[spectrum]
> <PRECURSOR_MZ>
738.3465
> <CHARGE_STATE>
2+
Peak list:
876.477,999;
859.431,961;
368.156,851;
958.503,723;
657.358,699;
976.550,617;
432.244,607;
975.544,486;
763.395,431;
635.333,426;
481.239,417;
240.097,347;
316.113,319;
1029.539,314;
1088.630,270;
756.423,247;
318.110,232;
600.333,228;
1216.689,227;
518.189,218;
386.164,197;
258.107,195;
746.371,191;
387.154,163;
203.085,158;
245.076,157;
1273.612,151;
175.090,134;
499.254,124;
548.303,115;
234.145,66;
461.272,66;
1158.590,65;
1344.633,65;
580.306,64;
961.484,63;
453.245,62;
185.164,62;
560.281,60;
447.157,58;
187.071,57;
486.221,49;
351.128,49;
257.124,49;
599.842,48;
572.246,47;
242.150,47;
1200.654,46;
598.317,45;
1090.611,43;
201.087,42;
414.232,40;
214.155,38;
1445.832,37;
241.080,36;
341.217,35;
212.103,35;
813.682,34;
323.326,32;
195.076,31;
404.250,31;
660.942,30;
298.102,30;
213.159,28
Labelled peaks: 234.145 is y2; 432.244 is y4; 600.333 is y6; 657.358 is y7; 756.423 is y8; 859.431 is y9; 958.503 is y10; 1029.539 is y11; 1158.590 is y12; 1273.612 is y13; 1344.633 is y14; 203.085 is b2; 318.110 is b3; 447.157 is b4; 518.189 is b5; 414.232 is y4-18; 175.090 is a2; 298.102 is int. ADE-18; 316.113 is int. ADE
Sequence: MADEAVCVGPAPTSK [confident, 99%]
Molecular formula: C61H102N16O22S2
Theoretical neutral mass: 1474.6796 Da
Explained intensity: 42%
Bonds covered: 11 of 14
Protein: Propionyl-CoA carboxylase alpha chain, mitochondrial (PCCA, P05165)
Protein positions: 105-119
Stretches of unproven order: P10-A11, P12-T13, S14-K15

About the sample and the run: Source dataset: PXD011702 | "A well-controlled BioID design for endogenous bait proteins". This one is from Homo sapiens. Recorded for this sample: strain: HCT116; material: cells; treatment: doxorubicin and biotin; dose: doxorubicin 1 µM; biotin 50 µM; time: 24 h; medium: McCoy's 5A with dialyzed FBS; extract: streptavidin enrichment of biotinylated proteins. The protein sample was treated with trypsin for digestion. The data come from Q Exactive. Charge deconvolution was applied to those fragments whose charge was readable.